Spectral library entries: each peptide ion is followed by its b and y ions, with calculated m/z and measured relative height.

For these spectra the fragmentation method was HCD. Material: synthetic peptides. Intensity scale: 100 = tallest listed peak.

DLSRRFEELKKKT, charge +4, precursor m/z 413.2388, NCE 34
120.066 37 y1
229.118 5 b2
248.160 17 y2
252.679 5 y4(2+)
309.221 38 y5(2+)
314.680 9 b5(2+)
376.255 22 y3
452.735 47 b7(2+)
468.265 20 b11(3+)
472.251 2 b4
474.612 6 y11(3+)
504.350 12 y4
510.963 54 b12(3+)
512.307 3 y12(3+)
517.257 100 b8(2+)
573.799 12 b9(2+)
628.353 1 b5
637.846 27 b10(2+)
701.894 29 b11(2+)
711.415 5 y11(2+)

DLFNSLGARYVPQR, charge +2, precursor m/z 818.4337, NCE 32
175.119 47 y1
229.118 16 b2
376.187 9 b3
400.230 43 y3
473.764 3 y8(2+)
490.230 6 b4
499.299 9 y4
530.307 4 y9(2+)
573.823 5 y10(2+)
577.262 7 b5
662.362 12 y5
704.378 5 y12(2+)
760.920 100 y13(2+)
974.505 5 b9
1137.569 7 b10
1236.637 20 b11
1461.749 11 b13

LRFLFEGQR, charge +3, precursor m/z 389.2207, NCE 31
175.119 34 y1
270.192 40 b2
303.178 5 y2
360.199 100 y3
417.261 50 b3
489.242 81 y4
526.785 3 y8(2+)
530.345 82 b4
636.310 19 y5
677.413 22 b5

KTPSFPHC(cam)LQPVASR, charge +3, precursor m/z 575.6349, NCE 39
175.119 50 y1
230.150 13 b2
262.151 10 y2
265.158 3 y5(2+)
333.188 17 y3
432.257 7 y4
529.309 100 y5
534.274 50 y9(2+)
534.768 17 b9(2+)
561.303 3 b5
582.801 37 y10(2+)
656.335 10 y11(2+)
657.368 33 y6
658.356 3 b6
699.851 3 y12(2+)
748.377 7 y13(2+)
770.452 40 y7
930.483 70 y8
1067.542 27 y9
1068.530 10 b9
1164.594 40 y10
1311.663 3 y11
1398.695 3 y12

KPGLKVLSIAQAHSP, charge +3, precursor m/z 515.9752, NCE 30
226.155 27 b2
305.651 5 y6(2+)
312.216 10 b6(2+)
362.193 15 y7(2+)
368.758 48 b7(2+)
396.261 55 b4
411.199 35 y4
412.274 15 b8(2+)
462.251 7 y9(2+)
468.816 25 b9(2+)
524.355 40 b5
539.257 20 y5
568.364 33 b11(2+)
610.294 98 y6
660.885 15 y13(2+)
672.411 60 b13(2+)
709.412 100 y14(2+)
723.378 35 y7
736.508 27 b7
810.410 65 y8
823.540 30 b8
923.495 23 y9
936.624 7 b9
1007.661 18 b10
1022.563 10 y10
1135.720 35 b11

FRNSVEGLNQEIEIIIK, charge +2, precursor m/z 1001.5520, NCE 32
147.113 40 y1
260.197 69 y2
304.177 4 b2
373.281 38 y3
486.365 26 y4
573.289 11 b10(2+)
604.320 15 b5
615.408 14 y5
637.810 52 b11(2+)
694.352 32 b12(2+)
728.492 6 y6
733.363 34 b6
758.873 100 b13(2+)
815.415 27 b14(2+)
871.957 6 b15(2+)
903.468 22 b8
1017.511 13 b9
1145.570 11 b10
1269.741 4 y11
1274.612 24 b11
1387.696 4 b12
1516.739 29 b13
1629.823 6 b14

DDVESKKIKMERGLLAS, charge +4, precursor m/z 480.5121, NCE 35
106.050 100 y1
177.087 18 y2
231.061 33 b2
330.130 9 b3
459.172 3 b4
506.264 3 b13(3+)
522.290 4 b9(2+)
543.959 28 b14(3+)
563.662 4 y15(3+)
581.654 40 b15(3+)
602.005 1 y16(3+)
605.333 22 b16(3+)
623.371 3 y11(2+)
687.419 2 y12(2+)
730.935 2 y13(2+)
758.893 1 b13(2+)
795.456 1 y14(2+)
815.435 16 b14(2+)
871.977 12 b15(2+)

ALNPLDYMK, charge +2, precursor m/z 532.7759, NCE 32
147.113 10 y1
185.128 57 b2
278.153 7 y2
299.171 14 b3
383.694 33 y6(2+)
440.715 7 y7(2+)
441.217 22 y3
556.244 25 y4
669.328 13 y5
766.380 100 y6
880.423 47 y7

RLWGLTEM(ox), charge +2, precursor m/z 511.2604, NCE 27
166.053 100 y1
270.192 11 b2
295.096 16 y2
396.144 27 y3
456.272 20 b3
509.228 2 y4
513.293 12 b4
566.249 4 y5
626.377 75 b5
727.425 58 b6
752.328 7 y6
856.468 97 b7

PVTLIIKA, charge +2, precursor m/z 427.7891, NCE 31
197.128 65 b2
218.150 100 y2
298.176 68 b3
331.234 36 y3
383.265 21 b7(2+)
411.260 98 b4
524.344 33 b5
658.450 44 y6
757.518 40 y7

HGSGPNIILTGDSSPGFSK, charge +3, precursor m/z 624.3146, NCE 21
234.145 12 y2
332.164 47 b7(2+)
388.706 88 b8(2+)
445.248 56 b9(2+)
491.727 22 y10(2+)
495.772 44 b10(2+)
535.287 28 y5
548.269 22 y11(2+)
550.237 19 b6
604.812 6 y12(2+)
622.320 12 y6
625.312 100 b13(2+)
663.321 81 b7
709.352 16 y7
776.405 62 b8
824.378 22 y8
881.400 75 y9
889.489 22 b9
982.448 62 y10
1095.532 38 y11